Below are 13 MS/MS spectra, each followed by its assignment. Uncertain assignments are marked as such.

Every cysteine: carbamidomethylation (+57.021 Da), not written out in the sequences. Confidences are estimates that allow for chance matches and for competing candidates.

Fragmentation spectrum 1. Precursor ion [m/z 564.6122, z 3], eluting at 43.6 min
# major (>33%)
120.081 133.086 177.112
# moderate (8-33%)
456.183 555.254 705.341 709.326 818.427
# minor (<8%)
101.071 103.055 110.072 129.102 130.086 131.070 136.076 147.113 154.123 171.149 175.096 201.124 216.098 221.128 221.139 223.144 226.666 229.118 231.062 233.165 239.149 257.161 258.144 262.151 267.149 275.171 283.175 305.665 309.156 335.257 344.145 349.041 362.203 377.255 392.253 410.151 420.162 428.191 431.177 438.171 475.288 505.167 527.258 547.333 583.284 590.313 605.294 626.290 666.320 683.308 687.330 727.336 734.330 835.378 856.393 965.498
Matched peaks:
y1+ +K: 147.113
y2+ +Q: 275.171
y3+ +S: 362.203
y4+ +L: 475.288
y5+ +D: 590.313
y6+ +D: 705.341
y7+ +L: 818.427
y8+ +F: 965.498
b4+: 456.183
b5+ +V: 555.254
b6+ +A: 626.290
b7+ +T: 727.336
b13++: 709.326
y1-H2O+: 129.102
y1-NH3+: 130.086
y2-H2O+: 257.161
y2-NH3+: 258.144
y6-H2O+: 687.330
b4-H2O+: 438.171
b8-H2O+: 856.393
a4+: 428.191
a5+: 527.258
int. LS: 201.124
int. SQ: 216.098
int. LD: 229.118
int. DD: 231.062
int. LDD: 344.145
int. DDLS: 431.177
immonium Q: 101.071
immonium H: 110.072
immonium F: 120.081
Candidate: [+43.0058]-STSHVATFLDDLSQK, 85%; alternatively another sequence or form, 15%
Elemental formula: C72H114N20O27
Explained intensity: 48%
Bonds covered: 11 of 14
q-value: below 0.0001

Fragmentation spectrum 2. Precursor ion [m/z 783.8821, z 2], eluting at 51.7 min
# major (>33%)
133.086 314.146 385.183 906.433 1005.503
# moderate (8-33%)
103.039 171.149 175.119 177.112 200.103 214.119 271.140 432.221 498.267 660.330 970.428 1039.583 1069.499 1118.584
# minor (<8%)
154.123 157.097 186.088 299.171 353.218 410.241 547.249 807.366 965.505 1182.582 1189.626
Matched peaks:
y1+ +R: 175.119
y4+ +AAD: 432.221
y5+ +D: 547.249
y6+ +I: 660.330
y7+ +M[+15.9949]: 807.366
y8+ +Y: 970.428
y9+ +V: 1069.499
y10+ +I: 1182.582
b2+ +[+43.0058]-GV: 200.103
b3+ +N: 314.146
b4+ +A: 385.183
b5+ +I: 498.267
y8-CH4SO+: 906.433
y9-CH4SO+: 1005.503
y10-CH4SO+: 1118.584
y11-CH4SO+: 1189.626
int. NA: 186.088
int. VN: 214.119
int. NAI: 299.171
Candidate: [+43.0058]-GVNAIVYM[+15.9949]IDAADR, 90%
Elemental formula: C66H107N19O23S
Explained intensity: 77%
Bonds covered: 10 of 13
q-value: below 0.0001

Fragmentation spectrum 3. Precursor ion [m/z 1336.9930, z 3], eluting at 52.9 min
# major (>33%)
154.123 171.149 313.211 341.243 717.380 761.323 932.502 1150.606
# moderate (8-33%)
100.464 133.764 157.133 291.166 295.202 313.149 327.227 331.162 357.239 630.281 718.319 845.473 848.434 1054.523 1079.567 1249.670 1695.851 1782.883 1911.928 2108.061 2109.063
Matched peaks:
y3+ +SGK: 291.166
y7+: 717.380
y8+ +K: 845.473
y9+ +S: 932.502
y10+ +F: 1079.567
y11+ +A: 1150.606
y12+ +V: 1249.670
y16+: 1695.851
y16++: 848.434
y17+ +S: 1782.883
y18+ +E: 1911.928
y20+ +PV: 2108.061
y20++: 1054.523
b3+ +[+43.0058]-SSI: 331.162
b6+ +GQN: 630.281
b7+ +M: 761.323
b3-H2O+: 313.149
y20+ 13C: 2109.063
Candidate: [+43.0058]-SSIGQNMVTIVQSNGNLDPVESPEGYVAFSKPTEVSGK, 35%; alternatively another sequence or form, 65%

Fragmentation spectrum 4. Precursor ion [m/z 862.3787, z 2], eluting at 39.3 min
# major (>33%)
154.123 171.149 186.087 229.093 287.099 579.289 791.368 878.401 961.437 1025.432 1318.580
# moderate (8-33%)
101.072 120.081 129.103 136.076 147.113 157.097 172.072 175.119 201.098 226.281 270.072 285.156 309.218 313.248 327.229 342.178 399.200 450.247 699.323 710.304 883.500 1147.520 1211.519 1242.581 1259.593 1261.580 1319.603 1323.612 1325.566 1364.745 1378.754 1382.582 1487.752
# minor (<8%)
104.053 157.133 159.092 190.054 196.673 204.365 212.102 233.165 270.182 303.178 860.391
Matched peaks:
y1+ +R: 175.119
y2+ +Q: 303.178
y3+ +F: 450.247
y4+ +E: 579.289
y6+ +PD: 791.368
y7+ +S: 878.401
y8+ +M[+15.9949]: 1025.432
y9+ +W: 1211.519
y10+ +N: 1325.566
y11+ +G: 1382.582
b2+ +[+43.0058]-GQ: 229.093
b3+ +L: 342.178
b4+ +G: 399.200
b6+ +NW: 699.323
y7-H2O+: 860.391
y8-CH4SO+: 961.437
y9-CH4SO+: 1147.520
y11-CH4SO+: 1318.580
a2+: 201.098
int. GN: 172.072
int. LGN: 285.156
immonium Q: 101.072
immonium M: 104.053
immonium F: 120.081
immonium W: 159.092
Candidate: [+43.0058]-GQLGNWM[+15.9949]SPDEFQR, 85%; alternatively another sequence or form, 15%
Elemental formula: C73H106N22O25S
Explained intensity: 64%
Bonds covered: 11 of 13
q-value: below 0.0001

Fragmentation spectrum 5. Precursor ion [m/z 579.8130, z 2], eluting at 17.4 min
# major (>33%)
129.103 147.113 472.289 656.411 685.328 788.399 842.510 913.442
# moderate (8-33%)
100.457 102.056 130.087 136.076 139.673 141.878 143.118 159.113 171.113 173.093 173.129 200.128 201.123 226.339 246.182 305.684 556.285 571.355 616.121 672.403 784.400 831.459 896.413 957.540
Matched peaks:
y1+ +K: 147.113
y2+ +V: 246.182
b4+: 556.285
b5+ +E: 685.328
b6+ +V: 784.400
b7+ +E: 913.442
y1-H2O+: 129.103
y1-NH3+: 130.087
b7-NH3+: 896.413
immonium E: 102.056
Candidate: [+43.0058]-RQDLEVEVK, 80%; alternatively another sequence or form, 20%

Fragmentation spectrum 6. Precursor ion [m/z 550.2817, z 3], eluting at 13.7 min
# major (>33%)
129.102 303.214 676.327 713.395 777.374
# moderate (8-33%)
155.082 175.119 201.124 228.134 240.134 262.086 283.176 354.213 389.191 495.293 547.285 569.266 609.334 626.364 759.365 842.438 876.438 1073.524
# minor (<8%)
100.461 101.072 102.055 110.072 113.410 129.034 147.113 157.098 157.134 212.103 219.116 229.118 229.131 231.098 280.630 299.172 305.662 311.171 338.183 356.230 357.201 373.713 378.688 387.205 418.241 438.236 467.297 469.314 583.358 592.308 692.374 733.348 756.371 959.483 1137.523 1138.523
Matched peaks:
y1+ +R: 175.119
y2+ +K: 303.214
y3+ +D: 418.241
y4+ +E: 547.285
y5+ +E: 676.327
y6+ +T: 777.374
y6++: 389.191
y7+ +V: 876.438
y9+ +NM[+15.9949]: 1137.523
y9++: 569.266
b2+ +[+43.0058]-KG: 229.131
b6+: 626.364
b7++ +M[+15.9949]: 387.205
y6-H2O+: 759.365
y8-CH4SO+: 959.483
y9-CH4SO+: 1073.524
b2-NH3+: 212.103
b3-NH3+: 311.171
b5-NH3+: 495.293
b6-NH3+: 609.334
b7-NH3+: 756.371
b7-NH3++: 378.688
int. GV-CO: 129.102
int. GV: 157.098
int. VT: 201.124
int. IN: 228.134
int. TE: 231.098
int. NM[+15.9949]: 262.086
int. AIN: 299.172
immonium E: 102.055
y9+ 13C: 1138.523
Candidate: [+43.0058]-KGVAINM[+15.9949]VTEEDKR, 75%; alternatively another sequence or form, 25%

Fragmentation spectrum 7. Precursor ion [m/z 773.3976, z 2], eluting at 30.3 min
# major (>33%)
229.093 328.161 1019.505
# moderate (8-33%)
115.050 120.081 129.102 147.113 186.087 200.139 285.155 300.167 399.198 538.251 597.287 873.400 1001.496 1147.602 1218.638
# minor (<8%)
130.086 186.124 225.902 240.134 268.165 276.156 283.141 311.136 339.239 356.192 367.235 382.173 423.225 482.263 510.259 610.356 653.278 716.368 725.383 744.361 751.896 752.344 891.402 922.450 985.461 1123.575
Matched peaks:
y1+ +K: 147.113
y2+ +E: 276.156
y3+ +F: 423.225
y4+ +D: 538.251
y5+ +D: 653.278
y6+ +V: 752.344
y8+ +GL: 922.450
y9+ +P: 1019.505
y9++: 510.259
y10+ +K: 1147.602
y11+ +A: 1218.638
b1+ +[+43.0058]-A: 115.050
b2+ +N: 229.093
b3+ +V: 328.161
b4+ +A: 399.198
b11+: 1123.575
y1-H2O+: 129.102
y1-NH3+: 130.086
y9-H2O+: 1001.496
b3-NH3+: 311.136
b4-NH3+: 382.173
a3+: 300.167
int. AK: 200.139
int. PGL: 268.165
int. NVA: 285.155
int. PGLV: 367.235
int. PGLVD: 482.263
int. PGLVDD: 597.287
immonium F: 120.081
Candidate: [+43.0058]-ANVAKPGLVDDFEK, 90%
Elemental formula: C68H108N18O23
Explained intensity: 89%
Bonds covered: 12 of 13
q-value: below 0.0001

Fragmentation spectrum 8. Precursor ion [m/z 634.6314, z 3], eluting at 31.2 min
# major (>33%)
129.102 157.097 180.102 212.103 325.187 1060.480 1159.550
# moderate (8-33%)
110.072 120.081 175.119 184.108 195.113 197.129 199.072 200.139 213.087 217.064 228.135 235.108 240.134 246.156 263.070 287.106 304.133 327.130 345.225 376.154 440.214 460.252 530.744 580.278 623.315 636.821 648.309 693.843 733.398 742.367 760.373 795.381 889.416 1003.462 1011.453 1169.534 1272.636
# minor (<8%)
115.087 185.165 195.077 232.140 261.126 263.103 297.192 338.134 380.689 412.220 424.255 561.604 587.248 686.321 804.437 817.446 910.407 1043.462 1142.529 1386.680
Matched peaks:
y1+ +R: 175.119
y2+ +A: 246.156
y3+ +V: 345.225
y4+ +D: 460.252
y5+ +Y: 623.315
y6+ +H: 760.373
y6++: 380.689
y7+ +E: 889.416
y8+ +N: 1003.462
y9+ +G: 1060.480
y9++: 530.744
y10+ +V: 1159.550
y10++: 580.278
y11+ +I: 1272.636
y11++: 636.821
y12+ +N: 1386.680
y12++: 693.843
y13++ +P: 742.367
b1+ +[+43.0058]-I: 157.097
b2+ +M[+15.9949]: 304.133
y9-NH3+: 1043.462
b2-CH4SO+: 240.134
a1+: 129.102
int. PN-CO: 184.108
int. NI-CO: 200.139
int. PN: 212.103
int. DP: 213.087
int. NI: 228.135
int. M[+15.9949]D: 263.070
int. PNI: 325.187
int. DPN: 327.130
int. PNIV: 424.255
int. DPNI: 440.214
immonium H: 110.072
Candidate: [+43.0058]-IM[+15.9949]DPNIVGNEHYDVAR, 85%; alternatively another sequence or form, 15%
Elemental formula: C80H124N24O28S
Explained intensity: 72%
Bonds covered: 15 of 15
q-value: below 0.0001

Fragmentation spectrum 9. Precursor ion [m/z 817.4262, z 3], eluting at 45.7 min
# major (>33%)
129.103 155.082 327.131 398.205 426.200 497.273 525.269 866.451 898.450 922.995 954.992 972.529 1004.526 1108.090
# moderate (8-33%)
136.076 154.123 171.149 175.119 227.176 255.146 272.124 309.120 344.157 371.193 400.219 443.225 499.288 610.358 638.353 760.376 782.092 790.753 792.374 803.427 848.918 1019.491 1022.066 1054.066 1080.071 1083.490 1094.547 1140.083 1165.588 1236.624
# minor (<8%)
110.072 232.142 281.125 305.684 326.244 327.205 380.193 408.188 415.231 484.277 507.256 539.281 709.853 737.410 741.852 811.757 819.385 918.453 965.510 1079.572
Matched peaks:
y1+ +R: 175.119
y10+: 1083.490
y13++ +GWR: 741.852
y14++ +T: 792.374
y15++ +L: 848.918
y16++ +V: 898.450
y17++ +I: 954.992
y18++ +V: 1004.526
y19++ +V: 1054.066
y21++ +GD: 1140.083
b3+ +[+43.0058]-KGD: 344.157
b4+ +V: 443.225
y10-CH4SO+: 1019.491
y13-CH4SO++: 709.853
y14-CH4SO++: 760.376
y16-CH4SO++: 866.451
y17-CH4SO++: 922.995
y18-CH4SO++: 972.529
y19-CH4SO++: 1022.066
y21-CH4SO++: 1108.090
b3-NH3+: 327.131
b4-NH3+: 426.200
b5-NH3+: 525.269
b6-NH3+: 638.353
a4+: 415.231
prec-NH3+++: 811.757
int. GDV: 272.124
int. IVL: 326.244
int. GDVV: 371.193
Candidate: [+43.0058]-KGDVVIVLTGWRPGSGFTNTM[+15.9949]R, 30%; alternatively another sequence or form, 70%

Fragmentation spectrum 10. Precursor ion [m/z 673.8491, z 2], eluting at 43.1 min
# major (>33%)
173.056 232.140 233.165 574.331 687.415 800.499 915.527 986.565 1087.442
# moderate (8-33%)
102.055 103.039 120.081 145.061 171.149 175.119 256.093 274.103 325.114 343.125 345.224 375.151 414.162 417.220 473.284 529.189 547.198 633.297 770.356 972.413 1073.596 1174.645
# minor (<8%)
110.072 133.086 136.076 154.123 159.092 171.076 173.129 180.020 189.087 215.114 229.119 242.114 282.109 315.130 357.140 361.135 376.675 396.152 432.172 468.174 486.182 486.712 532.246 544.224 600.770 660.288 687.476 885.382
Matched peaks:
y1+ +R: 175.119
y2+ +G: 232.140
y3+ +I: 345.224
y4+ +Q: 473.284
y5+ +T: 574.331
y6+ +L: 687.415
y7+ +I: 800.499
y8+ +D: 915.527
y9+ +A: 986.565
y10+ +S: 1073.596
y11+ +T: 1174.645
b1+ +[+43.0058]-E: 173.056
b2+ +T: 274.103
b3+ +S: 361.135
b4+ +A: 432.172
b5+ +D: 547.198
b6+ +I: 660.288
y2-NH3+: 215.114
b2-H2O+: 256.093
b3-H2O+: 343.125
b4-H2O+: 414.162
b5-H2O+: 529.189
a1+: 145.061
int. TS-H2O: 171.076
int. TS: 189.087
int. DI: 229.119
int. TSAD: 375.151
immonium E: 102.055
Candidate: [+43.0058]-ETSADILTQIGR, 90%
Elemental formula: C55H95N17O22
Explained intensity: 70%
Bonds covered: 11 of 11
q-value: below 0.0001

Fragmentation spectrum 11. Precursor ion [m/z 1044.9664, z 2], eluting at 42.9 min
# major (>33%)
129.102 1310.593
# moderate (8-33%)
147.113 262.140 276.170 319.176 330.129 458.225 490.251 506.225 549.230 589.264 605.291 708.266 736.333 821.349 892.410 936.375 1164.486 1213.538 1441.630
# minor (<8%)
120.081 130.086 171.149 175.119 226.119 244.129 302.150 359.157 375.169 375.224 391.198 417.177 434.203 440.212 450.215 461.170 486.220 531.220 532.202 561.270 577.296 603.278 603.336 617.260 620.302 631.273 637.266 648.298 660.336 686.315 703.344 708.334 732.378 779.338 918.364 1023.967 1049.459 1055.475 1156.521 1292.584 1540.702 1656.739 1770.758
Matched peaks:
y1+ +K: 147.113
y2+ +D: 262.140
y3+ +L: 375.224
y4+ +D: 490.251
y5+ +I: 603.336
y6+ +E: 732.378
y7+ +C: 892.410
y8+ +Y: 1055.475
y9+ +T: 1156.521
y10+ +G: 1213.538
y11+ +P: 1310.593
y12+ +M: 1441.630
y13+ +V: 1540.702
y15+ +DD: 1770.758
b2+ +[+43.0058]-FK: 319.176
b3+ +D: 434.203
b4+ +D: 549.230
b5+ +V: 648.298
b6+ +M: 779.338
y1-H2O+: 129.102
y1-NH3+: 130.086
y2-H2O+: 244.129
y11-H2O+: 1292.584
b2-NH3+: 302.150
b3-NH3+: 417.177
b4-H2O+: 531.220
b4-NH3+: 532.202
b5-NH3+: 631.273
a5+: 620.302
int. DDV: 330.129
int. KDD: 359.157
int. KDDV: 458.225
int. DDVM: 461.170
int. PGTYCE: 708.266
immonium F: 120.081
Candidate: [+43.0058]-FKDDVMPGTYCEIDLDK, 80%; alternatively FK[+43.0058]DDVMPGTYCEIDLDK, 5%; alternatively another sequence or form, 15%

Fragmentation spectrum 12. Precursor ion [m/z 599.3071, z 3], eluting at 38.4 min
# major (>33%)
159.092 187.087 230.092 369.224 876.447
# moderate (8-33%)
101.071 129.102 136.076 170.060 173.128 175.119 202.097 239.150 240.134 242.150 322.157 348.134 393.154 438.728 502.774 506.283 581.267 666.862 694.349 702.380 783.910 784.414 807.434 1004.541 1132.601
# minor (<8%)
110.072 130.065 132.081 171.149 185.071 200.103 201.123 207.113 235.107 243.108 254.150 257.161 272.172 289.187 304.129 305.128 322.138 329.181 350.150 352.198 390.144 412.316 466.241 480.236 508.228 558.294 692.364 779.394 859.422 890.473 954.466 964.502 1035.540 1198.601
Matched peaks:
y1+ +R: 175.119
y2+ +P: 272.172
y3+ +P: 369.224
y4+ +H: 506.283
y5+ +W: 692.364
y6+ +S: 779.394
y7+ +P: 876.447
y7++: 438.728
y8+ +K: 1004.541
y8++: 502.774
y9+ +Q: 1132.601
y11++ +SL: 666.862
y12++ +A: 702.380
y13++ +Y: 783.910
b1+ +[+43.0058]-W: 230.092
b2+ +Y: 393.154
y3-NH3+: 352.198
y7-NH3+: 859.422
y9-NH3++: 558.294
a1+: 202.097
int. SL-CO: 173.128
int. SL: 201.123
int. YA-CO: 207.113
int. YA: 235.107
int. LQ: 242.150
int. QK: 257.161
int. YAS-H2O: 304.129
int. YAS: 322.138
int. SLQ: 329.181
int. PSWH: 508.228
immonium Q: 101.071
immonium H: 110.072
immonium Y: 136.076
immonium W: 159.092
y13++ 13C: 784.414
Candidate: [+43.0058]-WYASLQKPSWHPPR, 90%
Elemental formula: C85H118N24O20
Explained intensity: 64%
Bonds covered: 12 of 13
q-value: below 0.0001

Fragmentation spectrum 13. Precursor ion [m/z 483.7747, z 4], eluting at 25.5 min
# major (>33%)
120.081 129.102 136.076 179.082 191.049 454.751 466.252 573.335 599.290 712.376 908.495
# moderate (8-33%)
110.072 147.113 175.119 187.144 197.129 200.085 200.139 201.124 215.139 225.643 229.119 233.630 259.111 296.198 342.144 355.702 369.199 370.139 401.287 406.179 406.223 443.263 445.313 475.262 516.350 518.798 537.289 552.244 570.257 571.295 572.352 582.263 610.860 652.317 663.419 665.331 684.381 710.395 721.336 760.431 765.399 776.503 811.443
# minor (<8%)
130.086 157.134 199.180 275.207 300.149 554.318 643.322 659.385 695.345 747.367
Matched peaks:
y1+ +R: 175.119
y3+ +II: 401.287
y5+ +GD: 573.335
y6+ +H: 710.395
y6++: 355.702
y7+ +T: 811.443
y7++: 406.223
y8+ +P: 908.495
y8++: 454.751
y9++ +K: 518.798
y10++ +A: 554.318
y11++ +L: 610.860
b5+: 599.290
b5++: 300.149
b6+ +L: 712.376
b5-NH3+: 582.263
b6-NH3+: 695.345
a1+: 129.102
a5+: 571.295
a6+: 684.381
int. AK: 200.139
int. DI-CO: 201.124
int. DI: 229.119
immonium H: 110.072
Candidate: [+43.0058]-LRDNGLLAKPTHGDIIR, 80%; alternatively another sequence or form, 20%

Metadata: The biological material was derived from Mus musculus. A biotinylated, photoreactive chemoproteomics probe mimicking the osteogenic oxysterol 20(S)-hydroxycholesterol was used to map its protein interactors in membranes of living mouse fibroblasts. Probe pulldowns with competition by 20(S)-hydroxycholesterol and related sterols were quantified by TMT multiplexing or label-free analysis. Experimental condition: strain: NIH3T3; material: cell lysate; extract: biotinylated 20(S)-hydroxycholesterol probe pulldown. Digestion of the proteins employed trypsin. Fragmentation | HCD.